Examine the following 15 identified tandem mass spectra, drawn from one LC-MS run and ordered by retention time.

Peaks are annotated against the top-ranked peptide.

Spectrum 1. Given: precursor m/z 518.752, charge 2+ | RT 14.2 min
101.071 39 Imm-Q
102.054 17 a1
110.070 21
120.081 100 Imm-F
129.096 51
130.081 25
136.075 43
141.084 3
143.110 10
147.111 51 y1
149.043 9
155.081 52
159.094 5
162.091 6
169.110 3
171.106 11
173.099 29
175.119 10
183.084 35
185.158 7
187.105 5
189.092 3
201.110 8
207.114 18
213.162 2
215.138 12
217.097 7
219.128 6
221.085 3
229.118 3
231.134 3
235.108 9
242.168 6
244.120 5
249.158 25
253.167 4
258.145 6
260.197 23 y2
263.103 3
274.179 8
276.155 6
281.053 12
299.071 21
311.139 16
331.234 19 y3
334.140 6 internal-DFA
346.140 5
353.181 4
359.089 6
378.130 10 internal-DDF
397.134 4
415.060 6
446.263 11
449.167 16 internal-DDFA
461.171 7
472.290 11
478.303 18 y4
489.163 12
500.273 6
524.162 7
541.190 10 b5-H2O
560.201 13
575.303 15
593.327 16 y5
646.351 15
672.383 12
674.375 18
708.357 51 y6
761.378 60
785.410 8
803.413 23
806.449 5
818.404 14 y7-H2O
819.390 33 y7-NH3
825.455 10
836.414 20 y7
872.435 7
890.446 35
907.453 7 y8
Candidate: EAQDDFAIK
Chance of being right: 99%
Modifications: none | Monoisotopic mass: 1035.4873 Da | Order taken from the database: none

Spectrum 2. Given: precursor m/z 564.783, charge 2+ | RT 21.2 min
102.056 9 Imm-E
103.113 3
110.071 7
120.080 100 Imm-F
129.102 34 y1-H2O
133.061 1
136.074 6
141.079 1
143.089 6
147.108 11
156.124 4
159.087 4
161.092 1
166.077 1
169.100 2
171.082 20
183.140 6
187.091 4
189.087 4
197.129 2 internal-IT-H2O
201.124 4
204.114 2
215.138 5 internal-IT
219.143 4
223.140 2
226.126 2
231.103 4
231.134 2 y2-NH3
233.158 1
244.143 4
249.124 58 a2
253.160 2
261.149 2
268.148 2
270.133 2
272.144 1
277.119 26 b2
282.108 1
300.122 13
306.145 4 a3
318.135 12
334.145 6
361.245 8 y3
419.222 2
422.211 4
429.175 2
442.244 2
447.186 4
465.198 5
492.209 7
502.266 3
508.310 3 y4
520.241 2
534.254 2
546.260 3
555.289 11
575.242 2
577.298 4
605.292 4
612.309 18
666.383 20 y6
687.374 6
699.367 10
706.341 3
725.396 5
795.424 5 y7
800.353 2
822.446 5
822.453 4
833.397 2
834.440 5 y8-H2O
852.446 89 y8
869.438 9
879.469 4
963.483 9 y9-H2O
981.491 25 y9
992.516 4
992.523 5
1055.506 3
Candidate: FEGETGFITK
Chance of being right: 99%
Modifications: none | Monoisotopic mass: 1127.5499 Da | Order taken from the database: T5-G6, I8-K10

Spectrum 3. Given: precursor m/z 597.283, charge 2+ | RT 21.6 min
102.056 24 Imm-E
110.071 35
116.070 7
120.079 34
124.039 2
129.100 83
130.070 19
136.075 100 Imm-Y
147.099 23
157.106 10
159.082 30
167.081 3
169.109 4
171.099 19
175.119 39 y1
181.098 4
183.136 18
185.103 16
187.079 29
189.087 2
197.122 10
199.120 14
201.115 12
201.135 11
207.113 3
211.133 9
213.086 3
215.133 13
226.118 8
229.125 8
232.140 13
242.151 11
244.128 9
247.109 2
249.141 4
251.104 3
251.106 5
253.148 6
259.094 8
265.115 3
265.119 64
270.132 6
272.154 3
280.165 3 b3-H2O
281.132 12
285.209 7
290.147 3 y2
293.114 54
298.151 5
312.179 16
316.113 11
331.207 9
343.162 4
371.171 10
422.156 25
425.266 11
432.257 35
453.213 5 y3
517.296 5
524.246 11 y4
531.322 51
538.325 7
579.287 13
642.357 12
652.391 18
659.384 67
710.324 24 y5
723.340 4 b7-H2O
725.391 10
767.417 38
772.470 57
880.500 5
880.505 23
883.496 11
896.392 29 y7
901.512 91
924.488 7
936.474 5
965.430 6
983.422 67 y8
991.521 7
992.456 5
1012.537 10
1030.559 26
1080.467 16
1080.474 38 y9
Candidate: LPSGEWAYDR
Chance of being right: 99%
Modifications: none | Monoisotopic mass: 1192.5513 Da | Order taken from the database: G4-E5
Probable co-eluting peptide: YEELQVTVGR [z=2] - y2 232.14, b2 293.11, y3 331.21, b3 422.16, y4 432.26, y5 531.32, y6 659.38, y7 772.47, y8 901.51, y9 1030.56

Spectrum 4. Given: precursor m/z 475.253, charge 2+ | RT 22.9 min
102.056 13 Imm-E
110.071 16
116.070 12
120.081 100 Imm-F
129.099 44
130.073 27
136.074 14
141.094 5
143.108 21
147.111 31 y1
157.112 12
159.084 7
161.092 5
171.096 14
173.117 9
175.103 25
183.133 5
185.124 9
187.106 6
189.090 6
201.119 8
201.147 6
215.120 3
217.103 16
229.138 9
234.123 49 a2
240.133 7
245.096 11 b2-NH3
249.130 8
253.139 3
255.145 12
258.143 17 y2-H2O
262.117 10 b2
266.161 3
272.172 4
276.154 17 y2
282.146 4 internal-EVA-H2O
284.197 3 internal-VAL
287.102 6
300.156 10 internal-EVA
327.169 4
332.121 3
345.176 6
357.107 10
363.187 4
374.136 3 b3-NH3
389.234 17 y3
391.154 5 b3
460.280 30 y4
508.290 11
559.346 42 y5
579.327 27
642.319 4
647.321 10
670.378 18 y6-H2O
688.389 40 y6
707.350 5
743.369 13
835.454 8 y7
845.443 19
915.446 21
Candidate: NFEVALEK
Chance of being right: 99%
Modifications: none | Monoisotopic mass: 948.4916 Da | Order taken from the database: none

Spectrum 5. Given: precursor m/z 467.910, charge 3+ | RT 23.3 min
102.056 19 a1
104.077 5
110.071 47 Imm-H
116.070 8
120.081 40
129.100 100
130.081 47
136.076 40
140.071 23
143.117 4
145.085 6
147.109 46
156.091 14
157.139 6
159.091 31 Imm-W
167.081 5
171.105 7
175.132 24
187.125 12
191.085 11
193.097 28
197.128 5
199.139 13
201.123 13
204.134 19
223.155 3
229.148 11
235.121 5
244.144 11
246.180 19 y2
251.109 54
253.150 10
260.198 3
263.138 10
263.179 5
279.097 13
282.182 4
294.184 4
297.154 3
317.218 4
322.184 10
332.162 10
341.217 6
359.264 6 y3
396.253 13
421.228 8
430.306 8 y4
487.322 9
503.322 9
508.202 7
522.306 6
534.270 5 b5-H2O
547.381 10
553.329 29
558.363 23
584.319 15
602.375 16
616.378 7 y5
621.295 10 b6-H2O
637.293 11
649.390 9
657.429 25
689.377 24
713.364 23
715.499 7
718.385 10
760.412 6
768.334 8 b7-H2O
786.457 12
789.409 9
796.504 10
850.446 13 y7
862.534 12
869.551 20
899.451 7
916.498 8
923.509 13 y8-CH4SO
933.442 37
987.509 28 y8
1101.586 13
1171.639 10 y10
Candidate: ETALHSM(ox)WAIVK
Chance of being right: 99%
Modifications: oxidation on M7 | Monoisotopic mass: 1400.7122 Da | Order taken from the database: E1-T2, A3-L4, S6-M7, V11-K12

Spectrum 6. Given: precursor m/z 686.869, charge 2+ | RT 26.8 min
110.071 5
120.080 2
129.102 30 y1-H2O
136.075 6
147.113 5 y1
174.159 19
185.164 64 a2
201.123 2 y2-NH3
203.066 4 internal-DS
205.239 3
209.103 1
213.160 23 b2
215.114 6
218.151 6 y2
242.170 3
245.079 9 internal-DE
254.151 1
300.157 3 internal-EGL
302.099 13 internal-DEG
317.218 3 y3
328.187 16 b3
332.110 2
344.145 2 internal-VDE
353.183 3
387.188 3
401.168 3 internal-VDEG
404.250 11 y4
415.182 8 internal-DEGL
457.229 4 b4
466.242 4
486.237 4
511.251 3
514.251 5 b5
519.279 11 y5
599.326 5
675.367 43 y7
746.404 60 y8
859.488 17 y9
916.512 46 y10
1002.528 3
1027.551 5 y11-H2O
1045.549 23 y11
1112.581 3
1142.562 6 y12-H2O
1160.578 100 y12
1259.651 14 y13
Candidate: IVDEGLAGVDSVAK
Chance of being right: 99%
Modifications: none | Monoisotopic mass: 1371.7246 Da | Order taken from the database: G8-V9

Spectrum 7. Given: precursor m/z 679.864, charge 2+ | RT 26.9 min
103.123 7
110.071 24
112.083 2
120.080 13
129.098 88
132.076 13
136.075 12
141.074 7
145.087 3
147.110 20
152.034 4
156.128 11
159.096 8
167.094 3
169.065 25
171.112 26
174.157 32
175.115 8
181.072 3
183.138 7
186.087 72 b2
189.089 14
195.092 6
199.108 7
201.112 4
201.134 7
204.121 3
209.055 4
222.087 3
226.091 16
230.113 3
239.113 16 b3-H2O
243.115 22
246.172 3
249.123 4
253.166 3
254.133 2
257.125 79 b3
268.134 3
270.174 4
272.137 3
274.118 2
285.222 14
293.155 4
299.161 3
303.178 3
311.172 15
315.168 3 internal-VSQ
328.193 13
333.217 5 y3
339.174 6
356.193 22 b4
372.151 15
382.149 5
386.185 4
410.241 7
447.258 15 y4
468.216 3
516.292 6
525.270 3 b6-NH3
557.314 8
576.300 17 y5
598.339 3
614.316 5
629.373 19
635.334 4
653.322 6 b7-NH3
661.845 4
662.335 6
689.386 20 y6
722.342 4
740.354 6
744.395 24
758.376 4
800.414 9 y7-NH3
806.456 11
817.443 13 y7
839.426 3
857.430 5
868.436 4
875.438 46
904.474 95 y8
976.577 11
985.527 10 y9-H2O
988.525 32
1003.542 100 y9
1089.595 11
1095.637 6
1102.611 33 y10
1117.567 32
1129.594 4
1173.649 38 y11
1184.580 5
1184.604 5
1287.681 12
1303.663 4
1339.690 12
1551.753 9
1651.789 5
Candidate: GQAVVSQLENSVK
Chance of being right: 99%
Modifications: none | Monoisotopic mass: 1357.7201 Da | Order taken from the database: G1-Q2, S11-K13

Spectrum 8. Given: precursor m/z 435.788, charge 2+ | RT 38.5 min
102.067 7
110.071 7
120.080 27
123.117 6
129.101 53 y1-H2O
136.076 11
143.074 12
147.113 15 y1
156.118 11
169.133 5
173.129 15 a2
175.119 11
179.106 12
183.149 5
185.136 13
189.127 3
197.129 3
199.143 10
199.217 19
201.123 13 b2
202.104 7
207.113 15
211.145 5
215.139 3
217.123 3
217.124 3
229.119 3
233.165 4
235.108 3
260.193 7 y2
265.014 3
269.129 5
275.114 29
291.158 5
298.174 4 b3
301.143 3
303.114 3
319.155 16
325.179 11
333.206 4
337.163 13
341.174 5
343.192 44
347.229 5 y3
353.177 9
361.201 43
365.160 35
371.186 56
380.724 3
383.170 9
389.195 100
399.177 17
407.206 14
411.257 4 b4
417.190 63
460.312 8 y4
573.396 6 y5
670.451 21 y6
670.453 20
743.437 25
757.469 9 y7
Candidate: ISPLLSIK
Chance of being right: 90%
Modifications: none | Monoisotopic mass: 869.5586 Da | Order taken from the database: none

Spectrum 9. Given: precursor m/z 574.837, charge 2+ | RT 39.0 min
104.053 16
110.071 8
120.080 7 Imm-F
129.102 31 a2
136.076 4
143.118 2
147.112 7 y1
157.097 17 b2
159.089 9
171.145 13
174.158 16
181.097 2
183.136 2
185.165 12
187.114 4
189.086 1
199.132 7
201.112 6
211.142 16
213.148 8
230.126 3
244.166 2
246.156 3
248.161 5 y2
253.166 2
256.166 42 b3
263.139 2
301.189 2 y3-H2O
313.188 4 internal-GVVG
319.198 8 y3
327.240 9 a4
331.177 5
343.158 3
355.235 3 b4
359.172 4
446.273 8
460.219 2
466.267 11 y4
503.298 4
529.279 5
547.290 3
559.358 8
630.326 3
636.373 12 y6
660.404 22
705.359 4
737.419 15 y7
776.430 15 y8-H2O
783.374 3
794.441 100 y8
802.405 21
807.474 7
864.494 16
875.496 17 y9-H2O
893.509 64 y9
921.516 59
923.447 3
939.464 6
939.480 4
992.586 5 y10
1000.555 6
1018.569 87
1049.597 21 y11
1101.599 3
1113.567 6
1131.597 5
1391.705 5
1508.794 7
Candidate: VGVVGTGIFATK
Chance of being right: 99%
Modifications: none | Monoisotopic mass: 1147.6601 Da | Order taken from the database: G7-I8

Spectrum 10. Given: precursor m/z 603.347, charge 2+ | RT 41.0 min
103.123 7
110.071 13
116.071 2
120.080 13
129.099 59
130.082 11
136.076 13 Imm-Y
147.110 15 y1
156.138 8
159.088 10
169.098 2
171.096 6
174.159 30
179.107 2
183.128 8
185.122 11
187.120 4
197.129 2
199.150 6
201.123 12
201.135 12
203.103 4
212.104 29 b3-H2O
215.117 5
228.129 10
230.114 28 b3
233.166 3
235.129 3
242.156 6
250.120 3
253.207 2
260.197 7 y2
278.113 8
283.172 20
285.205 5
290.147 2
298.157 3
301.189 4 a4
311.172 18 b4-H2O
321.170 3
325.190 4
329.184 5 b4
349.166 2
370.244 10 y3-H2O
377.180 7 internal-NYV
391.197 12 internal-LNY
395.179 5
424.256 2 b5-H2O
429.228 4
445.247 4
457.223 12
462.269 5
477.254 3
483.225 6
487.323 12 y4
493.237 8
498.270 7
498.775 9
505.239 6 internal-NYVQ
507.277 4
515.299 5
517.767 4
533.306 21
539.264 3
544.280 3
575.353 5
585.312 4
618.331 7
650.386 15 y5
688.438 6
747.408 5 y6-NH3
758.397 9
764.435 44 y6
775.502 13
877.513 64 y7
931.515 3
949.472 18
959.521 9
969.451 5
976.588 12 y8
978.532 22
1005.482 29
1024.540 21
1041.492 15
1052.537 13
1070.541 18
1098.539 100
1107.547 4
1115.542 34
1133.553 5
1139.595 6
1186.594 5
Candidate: GATVLNYVQIK
Chance of being right: 99%
Modifications: none | Monoisotopic mass: 1204.6816 Da | Order taken from the database: G1-T3, V8-Q9

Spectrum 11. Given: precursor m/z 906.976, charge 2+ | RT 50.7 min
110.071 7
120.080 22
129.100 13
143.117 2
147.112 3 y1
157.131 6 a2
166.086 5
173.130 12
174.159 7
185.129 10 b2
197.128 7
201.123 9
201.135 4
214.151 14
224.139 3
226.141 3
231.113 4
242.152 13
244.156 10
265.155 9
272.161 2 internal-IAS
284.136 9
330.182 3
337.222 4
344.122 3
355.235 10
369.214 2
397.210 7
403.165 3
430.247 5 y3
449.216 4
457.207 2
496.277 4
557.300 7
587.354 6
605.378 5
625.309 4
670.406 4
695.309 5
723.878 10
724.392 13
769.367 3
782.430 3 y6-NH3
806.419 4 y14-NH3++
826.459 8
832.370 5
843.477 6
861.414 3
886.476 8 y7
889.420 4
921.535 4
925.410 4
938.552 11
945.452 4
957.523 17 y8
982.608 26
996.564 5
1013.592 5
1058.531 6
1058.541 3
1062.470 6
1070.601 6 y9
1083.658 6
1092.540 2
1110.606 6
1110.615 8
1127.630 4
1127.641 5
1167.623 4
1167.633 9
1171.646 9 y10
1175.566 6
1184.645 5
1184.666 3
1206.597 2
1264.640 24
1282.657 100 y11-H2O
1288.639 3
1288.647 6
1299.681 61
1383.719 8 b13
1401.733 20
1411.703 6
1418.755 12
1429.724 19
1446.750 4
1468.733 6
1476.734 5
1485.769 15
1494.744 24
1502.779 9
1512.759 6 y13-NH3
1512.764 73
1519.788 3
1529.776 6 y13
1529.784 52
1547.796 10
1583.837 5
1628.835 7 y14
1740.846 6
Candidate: ALVDNETIASQIQWPK
Chance of being right: 99%
Modifications: none | Monoisotopic mass: 1811.9418 Da | Order taken from the database: A1-L2, D4-E6, S10-Q13, W14-P15

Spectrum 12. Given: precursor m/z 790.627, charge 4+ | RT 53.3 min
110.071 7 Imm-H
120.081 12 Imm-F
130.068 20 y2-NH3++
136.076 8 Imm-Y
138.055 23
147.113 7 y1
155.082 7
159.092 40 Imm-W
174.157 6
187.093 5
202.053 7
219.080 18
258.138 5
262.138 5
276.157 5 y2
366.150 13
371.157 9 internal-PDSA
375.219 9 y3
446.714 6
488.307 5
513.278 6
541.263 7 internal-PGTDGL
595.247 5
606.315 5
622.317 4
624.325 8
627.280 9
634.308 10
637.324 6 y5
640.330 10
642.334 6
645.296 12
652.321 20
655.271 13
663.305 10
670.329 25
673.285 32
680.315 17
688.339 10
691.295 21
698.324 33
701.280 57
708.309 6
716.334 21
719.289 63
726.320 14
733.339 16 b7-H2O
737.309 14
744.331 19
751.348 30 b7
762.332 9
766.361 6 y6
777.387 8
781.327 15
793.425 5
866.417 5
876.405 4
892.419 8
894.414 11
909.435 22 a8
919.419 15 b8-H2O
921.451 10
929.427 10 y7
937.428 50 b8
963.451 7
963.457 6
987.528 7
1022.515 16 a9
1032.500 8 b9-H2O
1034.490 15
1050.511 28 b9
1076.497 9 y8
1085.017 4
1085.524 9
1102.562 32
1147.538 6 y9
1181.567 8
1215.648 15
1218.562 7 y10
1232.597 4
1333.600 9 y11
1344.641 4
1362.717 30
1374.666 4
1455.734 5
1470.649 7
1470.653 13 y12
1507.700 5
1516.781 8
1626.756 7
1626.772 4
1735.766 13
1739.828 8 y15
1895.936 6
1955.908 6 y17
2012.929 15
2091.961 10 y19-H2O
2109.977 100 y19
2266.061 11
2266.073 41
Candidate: RHPDSASWLPGTDGLVHDAAFYEFDVEK
Chance of being right: 99%
Modifications: none | Monoisotopic mass: 3158.4734 Da | Order taken from the database: R1-S7, P10-G11, T12-D13, G14-V16, F24-D25

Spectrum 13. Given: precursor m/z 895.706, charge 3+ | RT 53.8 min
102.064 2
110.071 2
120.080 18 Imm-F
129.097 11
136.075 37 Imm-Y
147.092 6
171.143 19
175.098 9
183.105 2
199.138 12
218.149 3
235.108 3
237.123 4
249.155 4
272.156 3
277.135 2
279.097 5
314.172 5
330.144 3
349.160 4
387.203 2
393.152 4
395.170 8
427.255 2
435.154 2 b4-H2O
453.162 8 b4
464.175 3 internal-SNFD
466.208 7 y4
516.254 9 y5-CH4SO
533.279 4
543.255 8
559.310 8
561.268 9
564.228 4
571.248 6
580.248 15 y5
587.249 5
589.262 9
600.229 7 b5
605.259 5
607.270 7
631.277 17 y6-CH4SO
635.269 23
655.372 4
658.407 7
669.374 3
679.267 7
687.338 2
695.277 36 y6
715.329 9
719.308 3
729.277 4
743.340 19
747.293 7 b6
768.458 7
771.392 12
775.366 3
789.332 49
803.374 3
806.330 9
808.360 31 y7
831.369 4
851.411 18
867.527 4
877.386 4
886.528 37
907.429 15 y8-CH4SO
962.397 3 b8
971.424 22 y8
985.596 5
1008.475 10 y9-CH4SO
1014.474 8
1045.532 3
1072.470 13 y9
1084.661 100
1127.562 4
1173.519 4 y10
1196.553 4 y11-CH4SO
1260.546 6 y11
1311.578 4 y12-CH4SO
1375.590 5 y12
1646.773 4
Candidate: SSYDFFSQSNFDSTTYLDNGM(ox)SR
Chance of being right: 99%
Modifications: oxidation on M21 | Monoisotopic mass: 2684.0973 Da | Order taken from the database: S1-D4, S7-Q8, S9-F11, G20-R23

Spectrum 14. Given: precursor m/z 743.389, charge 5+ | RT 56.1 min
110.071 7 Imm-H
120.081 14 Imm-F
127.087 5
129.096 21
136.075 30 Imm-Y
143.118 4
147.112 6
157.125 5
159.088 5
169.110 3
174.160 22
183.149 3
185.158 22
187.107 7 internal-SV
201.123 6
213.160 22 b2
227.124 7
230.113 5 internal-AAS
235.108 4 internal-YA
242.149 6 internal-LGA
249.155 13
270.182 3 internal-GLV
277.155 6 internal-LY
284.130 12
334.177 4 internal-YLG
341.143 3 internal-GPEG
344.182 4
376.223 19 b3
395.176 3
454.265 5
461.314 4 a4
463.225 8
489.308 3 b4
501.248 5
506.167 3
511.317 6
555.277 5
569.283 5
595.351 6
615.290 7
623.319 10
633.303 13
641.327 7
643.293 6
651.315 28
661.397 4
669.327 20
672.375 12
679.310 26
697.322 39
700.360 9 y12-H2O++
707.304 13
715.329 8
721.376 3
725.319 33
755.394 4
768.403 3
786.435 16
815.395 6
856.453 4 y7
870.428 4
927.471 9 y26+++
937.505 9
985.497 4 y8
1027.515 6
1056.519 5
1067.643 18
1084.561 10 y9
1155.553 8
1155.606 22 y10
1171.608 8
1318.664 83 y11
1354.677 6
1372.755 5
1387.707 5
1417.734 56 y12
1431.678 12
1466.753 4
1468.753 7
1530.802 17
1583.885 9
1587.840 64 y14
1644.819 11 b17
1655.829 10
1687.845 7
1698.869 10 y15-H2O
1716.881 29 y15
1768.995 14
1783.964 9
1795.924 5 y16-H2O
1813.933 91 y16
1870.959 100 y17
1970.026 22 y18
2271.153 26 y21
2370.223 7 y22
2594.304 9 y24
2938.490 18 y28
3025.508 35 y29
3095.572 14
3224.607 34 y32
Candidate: VLYLGAASGTSVSHVSDVVGPEGLVYAVEFSHRPGR
Chance of being right: 99%
Modifications: none | Monoisotopic mass: 3711.9009 Da | Order taken from the database: V1-L2, G5-A7, G9-T10, S11-V12, S13-H14, S16-D17, G23-L24, F30-R36

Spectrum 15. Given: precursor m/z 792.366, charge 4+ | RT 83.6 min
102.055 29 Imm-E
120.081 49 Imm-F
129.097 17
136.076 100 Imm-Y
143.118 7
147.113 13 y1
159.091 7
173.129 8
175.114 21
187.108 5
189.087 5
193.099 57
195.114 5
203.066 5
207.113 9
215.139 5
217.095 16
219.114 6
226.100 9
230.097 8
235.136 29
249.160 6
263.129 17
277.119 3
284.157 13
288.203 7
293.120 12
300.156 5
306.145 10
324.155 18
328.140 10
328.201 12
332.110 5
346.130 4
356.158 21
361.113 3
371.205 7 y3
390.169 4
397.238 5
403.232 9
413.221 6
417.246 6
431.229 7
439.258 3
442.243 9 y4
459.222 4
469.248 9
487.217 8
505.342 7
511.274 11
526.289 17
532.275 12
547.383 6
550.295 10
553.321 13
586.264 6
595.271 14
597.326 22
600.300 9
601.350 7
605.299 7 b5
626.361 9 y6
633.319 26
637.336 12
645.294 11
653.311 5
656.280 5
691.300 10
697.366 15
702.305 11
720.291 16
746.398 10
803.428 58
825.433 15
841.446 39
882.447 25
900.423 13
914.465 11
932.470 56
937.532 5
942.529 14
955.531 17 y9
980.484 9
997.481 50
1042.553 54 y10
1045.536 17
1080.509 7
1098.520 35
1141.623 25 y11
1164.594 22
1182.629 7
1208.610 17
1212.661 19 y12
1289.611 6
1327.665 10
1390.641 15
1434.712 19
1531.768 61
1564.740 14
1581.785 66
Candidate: YVLNDFESEESDEYSFAVSSLEALASHK
Chance of being right: 90%
Modifications: none | Monoisotopic mass: 3165.4302 Da | Order taken from the database: Y1-D5, F6-F16, S20-E22, A23-L24, S26-H27

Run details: Protease used: trypsin.